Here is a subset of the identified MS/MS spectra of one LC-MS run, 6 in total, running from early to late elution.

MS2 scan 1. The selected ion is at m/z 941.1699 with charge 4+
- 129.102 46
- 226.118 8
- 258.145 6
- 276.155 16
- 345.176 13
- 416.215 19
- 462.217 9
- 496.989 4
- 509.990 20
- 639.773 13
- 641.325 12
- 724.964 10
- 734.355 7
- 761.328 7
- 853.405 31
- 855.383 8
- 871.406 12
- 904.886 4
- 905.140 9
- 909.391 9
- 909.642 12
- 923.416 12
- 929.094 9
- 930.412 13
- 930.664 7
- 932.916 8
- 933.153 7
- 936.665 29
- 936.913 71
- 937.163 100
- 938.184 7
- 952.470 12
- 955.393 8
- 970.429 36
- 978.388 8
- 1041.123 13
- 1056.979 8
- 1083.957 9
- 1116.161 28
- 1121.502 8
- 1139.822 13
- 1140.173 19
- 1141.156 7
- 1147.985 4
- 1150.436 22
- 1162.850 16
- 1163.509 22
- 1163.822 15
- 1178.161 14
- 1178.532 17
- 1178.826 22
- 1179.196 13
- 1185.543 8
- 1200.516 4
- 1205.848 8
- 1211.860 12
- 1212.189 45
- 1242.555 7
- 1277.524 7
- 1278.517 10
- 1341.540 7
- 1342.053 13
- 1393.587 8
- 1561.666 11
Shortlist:
  KTDAPQPDVKEEEEEKEEEKDKGDEEEEGEEK (prob. 99%)
Mods: none
Order taken from the database: P5-Q6, P7-D8, E14-E19, G23-D24, G29-E30
Labelled peaks:
mz,ion
276.16,y2+
462.22,y4+
978.39,y8+
1150.44,y10+
1278.52,y11+
639.77,y11++
1393.59,y12+
761.33,y13++
1147.99,y19++
1341.54,y22++
970.43,y24+++
1041.12,y26+++
1116.16,y28+++
1139.82,y29+++
1178.16,y30+++
1211.86,y31+++
345.18,b3+
416.22,b4+
641.33,b6+
853.41,b8+
952.47,b9+
734.36,b13++
1242.56,b21++
871.41,b22+++
1162.85,b30+++
1205.85,b31+++
129.10,y1-H2O+
258.15,y2-H2O+
936.67,prec-H2O++++
936.91,prec-NH3++++
226.12,int. PQ
937.16,prec-NH3++++ 13C
1212.19,y31+++ 13C
1342.05,y22++ 13C

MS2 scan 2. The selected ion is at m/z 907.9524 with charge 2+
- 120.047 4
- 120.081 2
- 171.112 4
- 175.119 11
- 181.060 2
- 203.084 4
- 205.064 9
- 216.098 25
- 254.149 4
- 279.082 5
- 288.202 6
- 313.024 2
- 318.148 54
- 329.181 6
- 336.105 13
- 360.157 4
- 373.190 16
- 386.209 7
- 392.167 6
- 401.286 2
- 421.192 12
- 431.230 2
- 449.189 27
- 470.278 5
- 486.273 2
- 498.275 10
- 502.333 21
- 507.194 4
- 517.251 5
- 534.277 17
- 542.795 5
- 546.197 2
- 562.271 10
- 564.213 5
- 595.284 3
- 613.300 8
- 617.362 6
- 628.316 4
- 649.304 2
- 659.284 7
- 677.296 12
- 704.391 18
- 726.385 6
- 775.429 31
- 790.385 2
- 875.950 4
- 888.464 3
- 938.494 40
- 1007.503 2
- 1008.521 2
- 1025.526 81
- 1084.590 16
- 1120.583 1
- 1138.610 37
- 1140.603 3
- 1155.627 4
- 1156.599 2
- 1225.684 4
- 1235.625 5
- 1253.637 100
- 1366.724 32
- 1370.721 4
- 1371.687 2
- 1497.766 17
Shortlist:
  LGM[Oxidation]MIDLSYASDTLIR (prob. 99%)
Mods: oxidation on M3
Order taken from the database: L1-G2
Labelled peaks:
mz,ion
175.12,y1+
288.20,y2+
401.29,y3+
502.33,y4+
617.36,y5+
704.39,y6+
775.43,y7+
938.49,y8+
1025.53,y9+
1138.61,y10+
1253.64,y11+
1366.72,y12+
1497.77,y13+
171.11,b2+
318.15,b3+
449.19,b4+
562.27,b5+
677.30,b6+
790.39,b7+
1007.50,y9-H2O+
1235.63,y11-H2O+
254.15,b3-CH4SO+
498.28,b5-CH4SO+
613.30,b6-CH4SO+
659.28,b6-H2O+
726.39,b7-CH4SO+
421.19,a4+
534.28,a5+
649.30,a6+
875.95,prec-CH4SO++
205.06,int. GM[Oxidation]
279.08,int. M[Oxidation]M
336.11,int. GM[Oxidation]M
360.16,int. MID
392.17,int. M[Oxidation]MI
507.19,int. M[Oxidation]MID

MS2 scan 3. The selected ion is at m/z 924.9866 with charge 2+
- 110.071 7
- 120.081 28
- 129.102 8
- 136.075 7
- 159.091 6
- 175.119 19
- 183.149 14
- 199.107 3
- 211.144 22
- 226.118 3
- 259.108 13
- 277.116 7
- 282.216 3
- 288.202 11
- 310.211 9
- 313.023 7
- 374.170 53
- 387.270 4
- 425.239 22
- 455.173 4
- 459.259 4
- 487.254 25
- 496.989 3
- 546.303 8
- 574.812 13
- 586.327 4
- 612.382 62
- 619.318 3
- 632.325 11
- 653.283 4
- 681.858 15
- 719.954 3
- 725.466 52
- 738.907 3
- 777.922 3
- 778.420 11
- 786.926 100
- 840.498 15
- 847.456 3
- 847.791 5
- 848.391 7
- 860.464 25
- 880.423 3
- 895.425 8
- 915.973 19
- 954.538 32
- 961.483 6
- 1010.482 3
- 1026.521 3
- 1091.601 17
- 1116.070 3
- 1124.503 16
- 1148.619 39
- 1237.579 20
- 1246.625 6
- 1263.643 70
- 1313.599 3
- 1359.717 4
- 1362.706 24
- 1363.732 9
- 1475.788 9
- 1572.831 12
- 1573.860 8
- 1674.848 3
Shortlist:
  [Acetyl]-SFPLVDGHNDLPQVLR (prob. 99%)
Mods: acetylation on the N-terminus
Order taken from the database: P12-Q13
Labelled peaks:
mz,ion
175.12,y1+
288.20,y2+
387.27,y3+
612.38,y5+
725.47,y6+
840.50,y7+
954.54,y8+
1091.60,y9+
546.30,y9++
1148.62,y10+
574.81,y10++
1263.64,y11+
632.33,y11++
1362.71,y12+
681.86,y12++
1475.79,y13+
1572.83,y14+
786.93,y14++
860.46,y15++
277.12,b2+
374.17,b3+
487.25,b4+
586.33,b5+
895.43,b8+
1124.50,b10+
1237.58,b11+
1674.85,b15+
1246.63,y11-NH3+
777.92,y14-H2O++
778.42,y14-NH3++
259.11,b2-H2O+
459.26,a4+
915.97,prec-H2O++
183.15,int. PL-CO
211.14,int. PL
226.12,int. PQ
310.21,int. PLV
425.24,int. PLVD
619.32,int. PLVDGH
110.07,imm H
120.08,imm F

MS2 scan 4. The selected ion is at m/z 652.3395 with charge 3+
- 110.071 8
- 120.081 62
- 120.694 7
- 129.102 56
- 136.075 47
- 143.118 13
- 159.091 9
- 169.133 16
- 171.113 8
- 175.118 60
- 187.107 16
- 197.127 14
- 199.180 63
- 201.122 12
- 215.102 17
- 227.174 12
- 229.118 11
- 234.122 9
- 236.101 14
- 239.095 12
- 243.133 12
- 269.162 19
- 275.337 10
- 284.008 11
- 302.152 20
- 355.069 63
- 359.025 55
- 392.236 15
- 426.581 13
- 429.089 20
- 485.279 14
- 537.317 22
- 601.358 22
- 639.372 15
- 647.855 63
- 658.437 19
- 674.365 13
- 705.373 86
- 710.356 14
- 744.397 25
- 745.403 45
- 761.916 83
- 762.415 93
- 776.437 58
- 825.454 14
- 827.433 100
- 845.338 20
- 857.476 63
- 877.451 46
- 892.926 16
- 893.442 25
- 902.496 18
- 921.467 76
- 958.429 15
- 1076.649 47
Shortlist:
  LGMMIDLSYASDTLIRR (prob. 99%)
Mods: none
Order taken from the database: L7-D12, T13-R16
Labelled peaks:
mz,ion
175.12,y1+
658.44,y5+
647.86,y11++
705.37,y12++
761.92,y13++
827.43,y14++
921.47,y16++
171.11,b2+
302.15,b3+
143.12,a2+
136.08,imm Y
762.42,y13++ 13C

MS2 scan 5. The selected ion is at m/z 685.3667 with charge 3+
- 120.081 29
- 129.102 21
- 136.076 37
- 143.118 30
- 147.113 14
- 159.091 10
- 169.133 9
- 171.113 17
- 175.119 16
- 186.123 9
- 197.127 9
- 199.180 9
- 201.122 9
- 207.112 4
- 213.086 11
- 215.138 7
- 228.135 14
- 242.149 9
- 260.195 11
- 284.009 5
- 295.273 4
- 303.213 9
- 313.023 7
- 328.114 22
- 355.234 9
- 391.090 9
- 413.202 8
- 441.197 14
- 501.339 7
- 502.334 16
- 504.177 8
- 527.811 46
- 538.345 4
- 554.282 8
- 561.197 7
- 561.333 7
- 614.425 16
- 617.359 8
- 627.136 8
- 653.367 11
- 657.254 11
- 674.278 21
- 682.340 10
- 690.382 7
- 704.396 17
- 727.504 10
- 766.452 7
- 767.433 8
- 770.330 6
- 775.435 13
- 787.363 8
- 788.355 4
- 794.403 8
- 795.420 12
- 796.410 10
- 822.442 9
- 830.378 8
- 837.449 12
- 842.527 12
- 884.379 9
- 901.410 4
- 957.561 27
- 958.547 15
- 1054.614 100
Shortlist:
  AVC[Carbamidomethyl]DN[Deamidated]LLNVPDDILQLLK (prob. 99%)
Mods: carbamidomethylation on C3 and deamidation on N5
Order taken from the database: A1-V2, C3-N5, Q15-L16
Labelled peaks:
mz,ion
147.11,y1+
260.20,y2+
501.34,y4+
614.43,y5+
727.50,y6+
842.53,y7+
957.56,y8+
1054.61,y9+
527.81,y9++
171.11,b2+
561.20,b5+
674.28,b6+
787.36,b7+
901.41,b8+
129.10,y1-H2O+
657.25,b6-NH3+
884.38,b8-NH3+
143.12,a2+
169.13,int. VP-CO
197.13,int. VP
213.09,int. PD
228.14,int. LN
242.15,int. LQ
328.11,int. PDD
355.23,int. ILQ
391.09,int. C[Carbamidomethyl]DN[Deamidated]
441.20,int. PDDI
504.18,int. C[Carbamidomethyl]DN[Deamidated]L
554.28,int. PDDIL
682.34,int. PDDILQ

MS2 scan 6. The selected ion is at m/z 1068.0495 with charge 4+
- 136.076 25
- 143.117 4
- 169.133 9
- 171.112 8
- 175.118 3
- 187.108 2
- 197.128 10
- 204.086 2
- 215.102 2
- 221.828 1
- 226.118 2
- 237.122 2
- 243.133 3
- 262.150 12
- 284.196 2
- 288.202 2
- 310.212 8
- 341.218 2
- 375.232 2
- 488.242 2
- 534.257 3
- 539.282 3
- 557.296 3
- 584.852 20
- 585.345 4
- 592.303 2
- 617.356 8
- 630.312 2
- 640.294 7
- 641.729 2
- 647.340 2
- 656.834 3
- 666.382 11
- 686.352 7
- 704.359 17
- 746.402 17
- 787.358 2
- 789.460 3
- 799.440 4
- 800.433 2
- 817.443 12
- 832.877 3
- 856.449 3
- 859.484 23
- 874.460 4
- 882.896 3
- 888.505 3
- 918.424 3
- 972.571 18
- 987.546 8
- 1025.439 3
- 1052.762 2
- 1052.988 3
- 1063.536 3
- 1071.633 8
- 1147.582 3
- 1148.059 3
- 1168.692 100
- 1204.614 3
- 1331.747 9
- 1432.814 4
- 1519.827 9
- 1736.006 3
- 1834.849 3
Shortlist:
  AVIGSEFIGIGGNYDGTGRFPQGLEDVSTYPVLIEELLSR (prob. 99%)
Mods: none
Order taken from the database: A1-V2, S5-E6, G11-V27, E36-L37
Labelled peaks:
mz,ion
175.12,y1+
262.15,y2+
375.23,y3+
617.36,y5+
746.40,y6+
859.48,y7+
972.57,y8+
1071.63,y9+
1168.69,y10+
584.85,y10++
1331.75,y11+
666.38,y11++
1432.81,y12+
1519.83,y13+
171.11,b2+
284.20,b3+
341.22,b4+
557.30,b6+
704.36,b7+
817.44,b8+
874.46,b9+
987.55,b10+
539.28,b6-H2O+
686.35,b7-H2O+
799.44,b8-H2O+
856.45,b9-H2O+
143.12,a2+
1063.54,prec-H2O++++
169.13,int. PV-CO
187.11,int. VS
197.13,int. PV
215.10,int. DV
226.12,int. PQ
243.13,int. LE
310.21,int. PVL
640.29,int. PQGLED
136.08,imm Y

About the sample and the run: This sample is of Homo sapiens origin. The peptides come from proteins digested with trypsin. Tandem mass spectra were obtained by HCD.